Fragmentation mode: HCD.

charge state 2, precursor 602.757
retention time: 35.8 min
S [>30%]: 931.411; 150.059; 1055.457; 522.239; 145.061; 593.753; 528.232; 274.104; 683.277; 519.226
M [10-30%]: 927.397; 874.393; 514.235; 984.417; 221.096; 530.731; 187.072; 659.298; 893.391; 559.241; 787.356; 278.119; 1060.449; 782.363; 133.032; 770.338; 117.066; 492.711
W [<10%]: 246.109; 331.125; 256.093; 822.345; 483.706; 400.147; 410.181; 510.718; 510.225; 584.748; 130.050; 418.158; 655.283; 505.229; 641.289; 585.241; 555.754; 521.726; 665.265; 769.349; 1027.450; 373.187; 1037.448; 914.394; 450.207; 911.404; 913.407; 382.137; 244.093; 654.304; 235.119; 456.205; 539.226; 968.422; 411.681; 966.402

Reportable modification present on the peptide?
None.

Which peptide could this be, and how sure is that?
  SGEGSQHPFGAM (0.99)

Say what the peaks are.
117.07  a2
145.06  b2
150.06  y1
187.07  internal GE
221.10  y2
235.12  internal HP
244.09  internal GEG
246.11  a3
256.09  b3-H2O
274.10  b3
278.12  y3
331.13  b4
373.19  internal PFGA
400.15  b5-H2O
410.18  internal GSQH
418.16  b5
483.71  b10-H2O++
492.71  b10++
519.23  b11-H2O++
521.73  y10-H2O++
522.24  y5
528.23  b11++
530.73  y10++
559.24  y11++
593.75  parent-H2O++
655.28  a7
659.30  y6
665.27  b7-H2O
683.28  b7
770.34  y7-NH3
787.36  y7
874.39  y8
913.41  y9-H2O
927.40  b9
931.41  y9
966.40  b10-H2O
984.42  b10
1037.45  b11-H2O
1055.46  b11
1060.45  y10

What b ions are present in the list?
b2, b3, b4, b5, b7, b9, b10 and b11.

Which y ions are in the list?
y1, y2, y3, y5, y6, y7, y8, y9, y10 and y11.